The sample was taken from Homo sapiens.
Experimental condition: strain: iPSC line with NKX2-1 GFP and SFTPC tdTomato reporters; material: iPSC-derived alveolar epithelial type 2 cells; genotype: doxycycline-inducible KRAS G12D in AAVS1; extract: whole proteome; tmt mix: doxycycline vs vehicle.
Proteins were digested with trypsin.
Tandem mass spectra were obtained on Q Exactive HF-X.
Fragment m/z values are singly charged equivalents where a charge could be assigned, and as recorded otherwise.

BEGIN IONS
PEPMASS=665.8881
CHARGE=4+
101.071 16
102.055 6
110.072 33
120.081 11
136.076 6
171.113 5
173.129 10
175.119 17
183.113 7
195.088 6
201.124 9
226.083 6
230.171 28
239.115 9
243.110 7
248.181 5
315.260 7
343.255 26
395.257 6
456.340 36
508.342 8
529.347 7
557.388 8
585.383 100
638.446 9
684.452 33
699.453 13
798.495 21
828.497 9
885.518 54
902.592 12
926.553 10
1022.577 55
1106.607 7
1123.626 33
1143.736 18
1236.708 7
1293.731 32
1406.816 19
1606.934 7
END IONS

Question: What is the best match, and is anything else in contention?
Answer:
1. [TMT6plex]-LLEVNQQSLLGLTHGEAVQLLR (prob. 0.99)

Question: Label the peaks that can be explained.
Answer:
175.119  y1
529.347  y4
699.453  y6
828.497  y7
885.518  y8
1022.577  y9
1123.626  y10
1236.708  y11
1293.731  y12
1406.816  y13
1606.934  y15
343.255  b1
456.340  b2
585.383  b3
684.452  b4
798.495  b5
926.553  b6
1106.607  y10-NH3
315.260  a1
557.388  a3
171.113  LG internal
173.129  SL-CO internal
183.113  SL-H2O internal
195.088  HG internal
201.124  SL internal
239.115  TH internal
243.110  NQ internal
101.071  immonium Q
102.055  immonium E
110.072  immonium H
230.171  cleaved tag